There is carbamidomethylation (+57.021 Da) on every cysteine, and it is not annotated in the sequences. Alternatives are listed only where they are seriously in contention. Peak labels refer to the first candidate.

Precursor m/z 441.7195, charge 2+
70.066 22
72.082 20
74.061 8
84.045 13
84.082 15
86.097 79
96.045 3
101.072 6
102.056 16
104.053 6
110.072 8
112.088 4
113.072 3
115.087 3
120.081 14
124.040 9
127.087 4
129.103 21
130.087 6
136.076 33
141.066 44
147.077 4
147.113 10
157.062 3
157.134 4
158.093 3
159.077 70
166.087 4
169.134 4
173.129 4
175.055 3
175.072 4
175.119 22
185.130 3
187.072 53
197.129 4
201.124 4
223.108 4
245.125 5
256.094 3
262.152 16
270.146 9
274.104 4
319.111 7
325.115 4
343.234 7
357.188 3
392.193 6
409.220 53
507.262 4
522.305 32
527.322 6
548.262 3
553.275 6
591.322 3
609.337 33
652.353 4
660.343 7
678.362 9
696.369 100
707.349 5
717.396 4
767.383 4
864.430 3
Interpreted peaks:
84.045,imm E-H2O
86.097,imm L/I
102.056,imm E
112.088,imm R-NH3
120.081,imm F
147.077,internal SS-CO
157.062,internal SS-H2O
158.093,y1-NH3
159.077,a2
173.129,internal SL-CO
175.072,internal SS
175.119,y1
187.072,b2
201.124,internal SL
245.125,y2-NH3
256.094,b3-H2O
262.152,y2
274.104,b3
392.193,y3-NH3
409.220,y3
522.305,y4
591.322,y5-H2O
609.337,y5
678.362,y6-H2O
696.369,y6
Sequence: GESSLFSR
Reliability: 0.99
Elemental formula: C37H59N11O14; Theoretical neutral mass: 881.4243 Da; Measured neutral mass: 881.424 Da; Stretches of unproven order: G1-E2

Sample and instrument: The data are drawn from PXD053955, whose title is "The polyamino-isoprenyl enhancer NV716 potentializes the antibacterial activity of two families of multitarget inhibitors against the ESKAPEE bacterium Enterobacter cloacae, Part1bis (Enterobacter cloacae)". Origin (species): Enterobacter cloacae. Recorded for this sample: strain: ATCC 23355; material: cell lysate; extract: streptavidin enrichment of click-labelled proteins. The digestion used trypsin. Data were collected on Q Exactive Plus. Processing: isotope clusters collapsed and converted to charge 1; other peaks left as measured.